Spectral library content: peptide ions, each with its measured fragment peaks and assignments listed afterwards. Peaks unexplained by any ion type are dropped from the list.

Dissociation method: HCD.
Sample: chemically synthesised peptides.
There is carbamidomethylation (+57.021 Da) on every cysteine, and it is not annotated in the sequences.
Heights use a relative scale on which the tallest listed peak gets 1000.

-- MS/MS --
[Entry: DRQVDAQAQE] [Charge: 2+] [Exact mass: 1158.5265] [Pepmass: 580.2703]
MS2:
m/z 101.0700 intensité 33 immonium Q; m/z 148.0604 intensité 242 y1; m/z 200.1031 intensité 276 internal AQ; m/z 258.1075 intensité 180 y2-H2O
m/z 259.0913 intensité 227 y2-NH3; m/z 272.1324 intensité 39 b2; m/z 276.1187 intensité 535 y2; m/z 328.1584 intensité 39 internal QAQ
m/z 330.1295 intensité 194 y3-NH3; m/z 343.1652 intensité 30 b6(2+); m/z 347.1563 intensité 323 y3; m/z 386.1642 intensité 31 internal DAQA
m/z 399.1966 intensité 30 internal AQAQ; m/z 400.1931 intensité 48 b3; m/z 407.1957 intensité 260 b7(2+); m/z 433.7066 intensité 64 b8-H2O(2+)
m/z 434.2014 intensité 84 b8-NH3(2+); m/z 442.7144 intensité 725 b8(2+); m/z 457.2047 intensité 32 y4-H2O; m/z 458.1912 intensité 36 y4-NH3
m/z 475.2154 intensité 132 y4; m/z 497.7384 intensité 50 b9-H2O(2+); m/z 498.2320 intensité 131 b9-NH3(2+); m/z 499.2608 intensité 298 b4
m/z 506.7436 intensité 534 b9(2+); m/z 546.2482 intensité 79 y5; m/z 571.2683 intensité 279 precursor-H2O(2+); m/z 571.7610 intensité 380 precursor-NH3(2+)
m/z 614.2899 intensité 236 b5; m/z 661.2761 intensité 90 y6; m/z 685.3259 intensité 330 b6; m/z 813.3847 intensité 1000 b7
m/z 884.4215 intensité 887 b8; m/z 1012.4785 intensité 334 b9
Est. probability: 99%

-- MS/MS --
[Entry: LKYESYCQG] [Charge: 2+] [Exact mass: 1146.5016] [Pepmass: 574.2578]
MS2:
m/z 133.0433 intensité 59 immonium C(cam); m/z 136.0758 intensité 99 immonium Y; m/z 186.0874 intensité 182 y2-H2O; m/z 187.0714 intensité 207 y2-NH3
m/z 204.0979 intensité 588 y2; m/z 242.1863 intensité 628 b2; m/z 289.0963 intensité 161 internal CQ; m/z 293.1140 intensité 37 internal YE
m/z 324.1005 intensité 55 internal YC; m/z 346.1182 intensité 42 y3-H2O; m/z 347.1020 intensité 458 y3-NH3; m/z 364.1285 intensité 852 y3
m/z 405.2498 intensité 125 b3; m/z 411.1327 intensité 98 internal SYC; m/z 452.1582 intensité 38 internal YCQ; m/z 463.7072 intensité 55 b7-H2O(2+)
m/z 472.7131 intensité 234 b7(2+); m/z 510.1666 intensité 109 y4-NH3; m/z 516.2834 intensité 55 b4-H2O; m/z 517.2707 intensité 40 b4-NH3
m/z 527.1922 intensité 234 y4; m/z 527.7386 intensité 102 b8-H2O(2+); m/z 534.2925 intensité 701 b4; m/z 536.7421 intensité 647 b8(2+)
m/z 539.1918 intensité 113 internal SYCQ; m/z 543.2057 intensité 30 internal YESY; m/z 565.2535 intensité 223 precursor-H2O(2+); m/z 565.7451 intensité 1000 precursor-NH3(2+)
m/z 597.1974 intensité 138 y5-NH3; m/z 603.3125 intensité 50 b5-H2O; m/z 614.2239 intensité 427 y5; m/z 621.3240 intensité 261 b5
m/z 743.2684 intensité 70 y6; m/z 766.3789 intensité 103 b6-H2O; m/z 784.3877 intensité 700 b6; m/z 889.3049 intensité 165 y7-NH3
m/z 906.3306 intensité 464 y7; m/z 926.4053 intensité 67 b7-H2O; m/z 944.4173 intensité 669 b7; m/z 1017.3975 intensité 39 y8-NH3
m/z 1034.4266 intensité 84 y8
Est. probability: 99%

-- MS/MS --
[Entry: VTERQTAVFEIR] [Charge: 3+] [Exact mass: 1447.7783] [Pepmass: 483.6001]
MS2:
m/z 120.0809 intensité 413 immonium F; m/z 173.1283 intensité 121 a2; m/z 175.1190 intensité 163 y1; m/z 201.1231 intensité 100 b2
m/z 271.1763 intensité 73 y2-NH3; m/z 288.2029 intensité 485 y2; m/z 349.1867 intensité 90 b6-H2O(2+); m/z 417.2484 intensité 280 y3
m/z 515.2560 intensité 56 internal TERQ; m/z 560.3180 intensité 98 y9(2+); m/z 564.3141 intensité 730 y4; m/z 614.3230 intensité 53 b5
m/z 624.8380 intensité 473 y10(2+); m/z 663.3831 intensité 432 y5; m/z 666.3591 intensité 104 y11-H2O(2+); m/z 675.3623 intensité 1000 y11(2+)
m/z 697.3568 intensité 57 b6-H2O; m/z 715.3795 intensité 104 b6; m/z 734.4178 intensité 107 y6; m/z 758.4153 intensité 118 a7
m/z 786.4116 intensité 325 b7; m/z 857.4837 intensité 66 a8; m/z 885.4748 intensité 83 b8
Est. probability: 99%